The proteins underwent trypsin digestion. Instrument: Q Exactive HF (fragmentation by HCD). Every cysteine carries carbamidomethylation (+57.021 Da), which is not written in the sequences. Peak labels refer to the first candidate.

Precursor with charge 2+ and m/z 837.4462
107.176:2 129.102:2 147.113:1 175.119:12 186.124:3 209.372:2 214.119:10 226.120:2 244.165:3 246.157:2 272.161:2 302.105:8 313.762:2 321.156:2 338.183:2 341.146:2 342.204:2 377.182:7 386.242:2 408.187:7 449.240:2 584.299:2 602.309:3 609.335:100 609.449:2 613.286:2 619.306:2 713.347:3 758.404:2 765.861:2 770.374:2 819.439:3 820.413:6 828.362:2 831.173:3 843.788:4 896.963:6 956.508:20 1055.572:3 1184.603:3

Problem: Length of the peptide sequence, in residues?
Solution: Length: 15 residues.

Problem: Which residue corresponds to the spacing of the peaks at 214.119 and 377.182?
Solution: gap=163.063; residue=tyrosine (Y); residue mass=163.063

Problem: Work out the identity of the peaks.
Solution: y1+ +K = 147.113; y2+ +P = 244.165; y4+ +AA = 386.242; y9+ = 956.508; y10+ +V = 1055.572; y11+ +E = 1184.603; b2+ +VN = 214.119; b3+ +Y = 377.182; b5+ +LE = 619.306; y1-H2O+ = 129.102; y11-NH3++ = 584.299; a2+ = 186.124; int LEV = 342.204

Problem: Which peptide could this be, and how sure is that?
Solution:
1. VNYLEVPSEEKAAPK, 0.90